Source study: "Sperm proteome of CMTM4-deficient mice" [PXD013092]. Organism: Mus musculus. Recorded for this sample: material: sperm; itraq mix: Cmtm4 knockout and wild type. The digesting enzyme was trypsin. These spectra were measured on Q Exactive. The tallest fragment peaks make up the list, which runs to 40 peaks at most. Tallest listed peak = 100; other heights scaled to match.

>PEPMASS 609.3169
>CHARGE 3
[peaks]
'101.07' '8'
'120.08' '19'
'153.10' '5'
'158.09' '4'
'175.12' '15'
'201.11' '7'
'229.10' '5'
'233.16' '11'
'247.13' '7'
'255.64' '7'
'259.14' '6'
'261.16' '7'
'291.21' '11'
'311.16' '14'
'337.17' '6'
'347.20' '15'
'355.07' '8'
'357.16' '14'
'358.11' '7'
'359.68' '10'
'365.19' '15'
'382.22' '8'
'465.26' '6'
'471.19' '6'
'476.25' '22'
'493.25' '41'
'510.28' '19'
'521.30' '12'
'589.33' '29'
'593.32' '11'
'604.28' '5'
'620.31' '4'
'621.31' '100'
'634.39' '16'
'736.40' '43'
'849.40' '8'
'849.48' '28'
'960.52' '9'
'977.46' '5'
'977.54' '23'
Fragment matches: y1 +R = 175.12, y3 +AT = 347.20, y4 +E = 476.25, y5 +I = 589.33, y6 +F = 736.40, y7 +L = 849.48, y8 +Q = 977.54, b2 +(+144.10)-GY = 365.19, b3 +Q = 493.25, b4 +Q = 621.31, b6 +PM = 849.40, b7 +Q = 977.46, y1-NH3 = 158.09, y2-NH3 = 259.14, y8-NH3 = 960.52, b4-NH3 = 604.28, a3 = 465.26, a4 = 593.32, PM-CO internal = 201.11, PM internal = 229.10, LF-CO internal = 233.16, LF internal = 261.16, QPM internal = 357.16, imm(Q) = 101.07, imm(F) = 120.08
First choice: (+144.10)-GYQQPMQLFIEATR [confident, 99%]
Theoretical neutral mass: 1824.9314 Da; Precursor mass error: -1.4 ppm; Matched intensity: 76%; Bonds covered: 10 of 13; Precursor neutral mass: 1824.929 Da; Residues whose order the peaks leave open: G1-Y2, P5-M6, A12-T13